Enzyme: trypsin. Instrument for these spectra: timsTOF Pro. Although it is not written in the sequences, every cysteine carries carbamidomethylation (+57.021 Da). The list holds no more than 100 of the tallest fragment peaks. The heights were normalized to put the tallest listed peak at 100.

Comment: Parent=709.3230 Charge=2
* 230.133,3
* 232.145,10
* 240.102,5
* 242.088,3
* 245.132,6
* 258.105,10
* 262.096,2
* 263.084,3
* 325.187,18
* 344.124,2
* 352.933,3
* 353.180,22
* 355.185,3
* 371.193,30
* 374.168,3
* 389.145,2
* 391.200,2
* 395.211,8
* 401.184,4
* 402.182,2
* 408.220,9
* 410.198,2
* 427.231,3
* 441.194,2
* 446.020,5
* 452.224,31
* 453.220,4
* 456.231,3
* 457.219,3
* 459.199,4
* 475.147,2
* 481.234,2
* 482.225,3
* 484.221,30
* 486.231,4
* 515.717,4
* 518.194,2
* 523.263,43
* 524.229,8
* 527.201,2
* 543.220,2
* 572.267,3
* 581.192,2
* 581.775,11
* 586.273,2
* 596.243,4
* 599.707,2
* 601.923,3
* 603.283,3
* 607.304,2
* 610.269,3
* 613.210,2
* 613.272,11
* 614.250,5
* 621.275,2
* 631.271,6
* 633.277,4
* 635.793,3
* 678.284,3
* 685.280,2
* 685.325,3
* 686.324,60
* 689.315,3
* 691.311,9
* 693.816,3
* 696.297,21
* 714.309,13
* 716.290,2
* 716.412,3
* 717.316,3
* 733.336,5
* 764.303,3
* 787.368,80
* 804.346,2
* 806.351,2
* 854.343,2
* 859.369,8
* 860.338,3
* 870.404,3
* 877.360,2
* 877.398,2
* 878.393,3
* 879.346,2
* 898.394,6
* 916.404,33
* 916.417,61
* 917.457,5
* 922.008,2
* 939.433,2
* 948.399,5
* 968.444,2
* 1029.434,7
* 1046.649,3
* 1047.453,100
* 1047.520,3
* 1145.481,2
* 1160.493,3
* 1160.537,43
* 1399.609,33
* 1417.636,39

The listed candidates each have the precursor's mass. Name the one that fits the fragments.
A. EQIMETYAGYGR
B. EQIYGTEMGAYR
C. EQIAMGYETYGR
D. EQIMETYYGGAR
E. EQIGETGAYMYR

Selected: A, EQIMETYAGYGR. Totals of matched b and y ions: 13 for A, 5 for B, 7 for C, 10 for D and 5 for E.

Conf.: high, 99%
Annotation: 232.145 y2, 395.211 y3, 452.224 y4, 523.263 y5, 686.324 y6, 787.368 y7, 916.417 y8, 1047.453 y9, 524.229 y9^2, 1160.537 y10, 258.105 b2, 371.193 b3, 631.271 b5, 898.394 y8-18, 1029.434 y9-18, 515.717 y9-17^2, 572.267 y10-17^2, 635.793 y11-18^2, 240.102 b2-18, 353.180 b3-18, 484.221 b4-18, 613.272 b5-18, 614.250 b5-17, 714.309 b6-18, 877.360 b7-18, 948.399 b8-18, 603.283 a5, 1417.636 precursor, 245.132 int(IM)